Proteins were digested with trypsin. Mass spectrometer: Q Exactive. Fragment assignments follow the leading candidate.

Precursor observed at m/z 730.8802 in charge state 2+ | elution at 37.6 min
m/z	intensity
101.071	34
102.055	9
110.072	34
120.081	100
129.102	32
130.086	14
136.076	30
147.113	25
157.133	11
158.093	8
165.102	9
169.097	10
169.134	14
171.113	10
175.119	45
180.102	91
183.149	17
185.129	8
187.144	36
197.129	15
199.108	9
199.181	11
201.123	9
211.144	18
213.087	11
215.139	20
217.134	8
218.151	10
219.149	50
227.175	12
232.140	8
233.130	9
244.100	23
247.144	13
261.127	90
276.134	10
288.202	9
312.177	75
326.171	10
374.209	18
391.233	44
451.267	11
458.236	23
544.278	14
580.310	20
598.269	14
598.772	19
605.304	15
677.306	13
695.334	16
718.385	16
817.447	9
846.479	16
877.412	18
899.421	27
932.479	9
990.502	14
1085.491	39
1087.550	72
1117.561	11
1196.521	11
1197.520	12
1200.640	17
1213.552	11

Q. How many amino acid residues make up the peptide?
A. It has 12 residues.

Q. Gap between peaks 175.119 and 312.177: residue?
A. A gap of 137.058 fits histidine (H), residue mass 137.059.

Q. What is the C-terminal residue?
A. Arginine, R.

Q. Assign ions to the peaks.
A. 175.119: y(1)+ +R | 312.177: y(2)+ +H | 677.306: y(5)+ +SYD | 877.412: y(7)+ +SL | 990.502: y(8)+ +L | 1087.550: y(9)+ +P | 544.278: y(9)++ | 1200.640: y(10)+ +L | 261.127: b(2)+ +LM[Oxidation] | 374.209: b(3)+ +L | 158.093: y(1)-NH3+ | 197.129: b(2)-CH4SO+ | 233.130: a(2)+ | 110.072: immonium H | 136.076: immonium Y

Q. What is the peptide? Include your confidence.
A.
1. LM[Oxidation]LPLSLSYDHR - 0.99